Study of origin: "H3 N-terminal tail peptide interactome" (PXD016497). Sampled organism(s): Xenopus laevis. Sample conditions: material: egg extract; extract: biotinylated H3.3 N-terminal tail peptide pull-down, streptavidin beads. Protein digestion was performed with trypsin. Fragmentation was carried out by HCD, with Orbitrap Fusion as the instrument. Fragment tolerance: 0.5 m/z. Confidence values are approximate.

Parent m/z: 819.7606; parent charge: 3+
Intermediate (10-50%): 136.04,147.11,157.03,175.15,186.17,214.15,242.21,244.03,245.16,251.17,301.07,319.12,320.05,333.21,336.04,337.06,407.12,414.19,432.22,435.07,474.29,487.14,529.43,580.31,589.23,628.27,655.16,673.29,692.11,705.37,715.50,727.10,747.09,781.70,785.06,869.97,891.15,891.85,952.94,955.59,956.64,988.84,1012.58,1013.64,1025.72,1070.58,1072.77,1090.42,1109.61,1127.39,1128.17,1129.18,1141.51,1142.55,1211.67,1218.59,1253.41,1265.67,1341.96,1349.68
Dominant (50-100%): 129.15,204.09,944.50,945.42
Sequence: DYGVLKEEDGVAYRGLFIIDGK - 0.99
Modifications: none | Chemical formula: C112H173N27O35 | Calculated mass: 2456.2587 Da | Error: +0.5 ppm | Matched intensity: 40% | Backbone bonds with an ion: 12 of 21 | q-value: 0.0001 | Precursor neutral mass: 2456.260 Da
Assigned peaks:
y1-H2O	129.15
imm Y	136.04
y1	147.11
y2-H2O	186.17
y2	204.09
a2	251.17
y3-H2O	301.07
y3	319.12
b3	336.04
a4	407.12
y4-H2O	414.19
y4	432.22
b4	435.07
y13 2+	705.37
y20 3+	727.10
y21 3+	781.70
y16 2+	891.85
y17 2+	955.59
b17 2+	956.64
y20 2+	1090.42
b20 2+	1127.39